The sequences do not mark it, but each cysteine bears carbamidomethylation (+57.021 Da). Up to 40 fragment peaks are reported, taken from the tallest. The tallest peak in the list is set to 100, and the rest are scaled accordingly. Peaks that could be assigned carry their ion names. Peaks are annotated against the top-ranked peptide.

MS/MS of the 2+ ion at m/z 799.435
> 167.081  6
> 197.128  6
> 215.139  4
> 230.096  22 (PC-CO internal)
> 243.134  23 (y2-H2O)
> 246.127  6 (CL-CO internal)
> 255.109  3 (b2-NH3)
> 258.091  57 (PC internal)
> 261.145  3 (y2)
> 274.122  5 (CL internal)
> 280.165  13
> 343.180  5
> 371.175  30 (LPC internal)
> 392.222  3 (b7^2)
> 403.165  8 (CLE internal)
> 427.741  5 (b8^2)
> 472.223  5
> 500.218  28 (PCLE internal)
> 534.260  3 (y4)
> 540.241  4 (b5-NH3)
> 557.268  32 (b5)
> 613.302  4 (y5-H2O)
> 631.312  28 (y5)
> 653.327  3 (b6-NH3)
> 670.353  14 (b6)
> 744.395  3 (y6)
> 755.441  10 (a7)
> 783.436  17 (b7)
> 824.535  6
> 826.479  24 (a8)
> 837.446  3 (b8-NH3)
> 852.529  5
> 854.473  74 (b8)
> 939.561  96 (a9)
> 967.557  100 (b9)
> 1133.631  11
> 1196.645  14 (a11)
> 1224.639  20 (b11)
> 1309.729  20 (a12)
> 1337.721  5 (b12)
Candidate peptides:
- DRIGDIIALPCLEL, 99%
Modifications: only the fixed ones; Calculated monoisotopic mass: 1596.8545 Da; Bond coverage: 8 of 13; Protein: glucuronosyltransferase (ugt-1, Q17403); Location: 204-217; Neutral mass: 1596.855 Da

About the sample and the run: Sample species: Caenorhabditis elegans. Sample conditions: strain: syp-4::ha(ie29); gfp::cosa-1(meIs8); genotype: HA-tagged SYP-4, GFP-tagged COSA-1; material: meiotic nuclei from germline; time: young adult (48 hours after L1); medium: peptone-enriched nematode growth medium with E. coli OP50; treatment: bait: anti-HA antibody (SYP-4::HA); extract: anti-HA immunoprecipitation, in-gel digestion. Cleavage enzyme: chymotrypsin.